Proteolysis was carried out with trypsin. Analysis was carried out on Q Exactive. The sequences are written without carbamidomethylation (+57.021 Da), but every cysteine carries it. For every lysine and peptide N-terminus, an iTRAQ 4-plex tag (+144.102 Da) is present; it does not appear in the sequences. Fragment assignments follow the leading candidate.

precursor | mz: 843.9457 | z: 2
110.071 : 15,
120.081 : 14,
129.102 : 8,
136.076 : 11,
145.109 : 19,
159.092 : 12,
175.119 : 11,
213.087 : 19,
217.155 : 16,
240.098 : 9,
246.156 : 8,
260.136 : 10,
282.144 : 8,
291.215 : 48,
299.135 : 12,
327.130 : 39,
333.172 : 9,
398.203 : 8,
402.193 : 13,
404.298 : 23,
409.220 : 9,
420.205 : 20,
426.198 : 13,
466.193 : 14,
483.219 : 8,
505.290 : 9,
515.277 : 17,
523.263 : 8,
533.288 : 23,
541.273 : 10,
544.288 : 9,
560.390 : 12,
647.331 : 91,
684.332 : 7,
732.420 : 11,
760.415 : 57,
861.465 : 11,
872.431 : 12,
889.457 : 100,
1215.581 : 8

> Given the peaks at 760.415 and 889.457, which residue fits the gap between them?
The residue mass of glutamate (E) is 129.043, which matches the gap of 129.042.

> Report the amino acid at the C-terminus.
Valine (V).

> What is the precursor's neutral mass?
1685.877 Da, calculated as (m/z − 1.00728) × 2.

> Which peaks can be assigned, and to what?
217.155,y2 +VV
333.172,b2 +GM
420.205,b3 +S
533.288,b4 +L
647.331,b5 +N
760.415,b6 +L
889.457,b7 +E
1215.581,b10 +PDN
402.193,b3-H2O
515.277,b4-H2O
872.431,b7-NH3
505.290,a4
732.420,a6
861.465,a7
213.087,internal-PD
327.130,internal-PDN
426.198,internal-PDNV
483.219,internal-PDNVG
145.109,cleaved tag

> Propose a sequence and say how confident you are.
GMSLNLEPDNVGVVV
Posterior probability: 99%

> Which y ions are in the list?
y2.

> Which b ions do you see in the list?
b2, b3, b4, b5, b6, b7 and b10.

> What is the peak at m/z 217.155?
m/z 217.155 is assigned as y2, that is, the last 2 residues (VV), charge 1+.

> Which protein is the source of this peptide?
ATP synthase F(1) complex subunit alpha, mitochondrial (Atp5f1a, Q03265), residues 104 to 118.